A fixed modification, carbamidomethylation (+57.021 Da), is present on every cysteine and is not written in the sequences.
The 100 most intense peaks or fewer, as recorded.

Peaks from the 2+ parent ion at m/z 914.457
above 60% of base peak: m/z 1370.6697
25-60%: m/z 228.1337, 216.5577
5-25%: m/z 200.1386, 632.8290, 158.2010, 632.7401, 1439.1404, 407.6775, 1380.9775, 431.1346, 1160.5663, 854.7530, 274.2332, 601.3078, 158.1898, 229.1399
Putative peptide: NITEPLCSLDINWPR (confidence 0.60)
Matched peaks: b12 at 1370.6697 | b2 at 228.1337 | a2 at 200.1386 | y9 at 1160.5663 | b2 isotope at 229.1399

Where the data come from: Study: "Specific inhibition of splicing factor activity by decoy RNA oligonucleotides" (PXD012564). Sample source (organism): Homo sapiens. The sample: strain: HEK293; material: nuclear extract; extract: biotinylated RNA oligonucleotide pull-down. The proteins were cleaved with trypsin. Acquisition instrument: Q Exactive. Multiply charged fragments may be listed at their singly charged m/z, since the data were charge-deconvoluted.